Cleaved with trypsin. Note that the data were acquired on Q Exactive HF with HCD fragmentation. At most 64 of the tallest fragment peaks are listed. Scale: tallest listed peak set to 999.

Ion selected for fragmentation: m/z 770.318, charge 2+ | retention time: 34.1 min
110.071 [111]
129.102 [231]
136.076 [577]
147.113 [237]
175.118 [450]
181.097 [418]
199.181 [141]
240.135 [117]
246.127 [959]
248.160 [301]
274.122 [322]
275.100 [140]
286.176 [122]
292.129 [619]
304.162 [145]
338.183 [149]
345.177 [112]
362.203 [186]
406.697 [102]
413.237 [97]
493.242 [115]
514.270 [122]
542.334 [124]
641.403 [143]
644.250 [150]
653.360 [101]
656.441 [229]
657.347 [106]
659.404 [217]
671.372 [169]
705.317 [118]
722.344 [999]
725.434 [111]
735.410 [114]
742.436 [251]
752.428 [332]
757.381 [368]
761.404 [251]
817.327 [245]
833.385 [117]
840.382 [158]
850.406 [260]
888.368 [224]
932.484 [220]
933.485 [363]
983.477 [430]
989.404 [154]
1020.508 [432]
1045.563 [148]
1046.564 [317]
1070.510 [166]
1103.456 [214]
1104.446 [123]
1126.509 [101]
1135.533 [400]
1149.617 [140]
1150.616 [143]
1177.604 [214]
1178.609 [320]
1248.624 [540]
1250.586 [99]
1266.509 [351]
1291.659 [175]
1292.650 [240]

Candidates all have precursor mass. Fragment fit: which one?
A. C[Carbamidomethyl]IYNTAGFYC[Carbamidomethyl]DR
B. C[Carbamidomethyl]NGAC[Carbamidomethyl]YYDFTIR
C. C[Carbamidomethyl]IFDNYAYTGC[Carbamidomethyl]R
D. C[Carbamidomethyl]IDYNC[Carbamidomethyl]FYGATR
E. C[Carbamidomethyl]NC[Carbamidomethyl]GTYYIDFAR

The answer is C[Carbamidomethyl]IYNTAGFYC[Carbamidomethyl]DR, option A. The b and y ion matches total 7 for A, 1 for B, 3 for C, 3 for D and 1 for E.

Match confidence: almost certain
Interpreted peaks: 175.118 y1; 817.327 y6; 888.368 y7; 989.404 y8; 1103.456 y9; 1266.509 y10; 274.122 b2; 246.127 a2; 136.076 Y immonium
Another precursor seems to contribute: LLREYQELMNTK, 2+, precursor 769.40. Ions: 147.113 y1; 248.160 y2; 362.203 y3; 493.242 y4; 932.484 b7; 1045.563 b8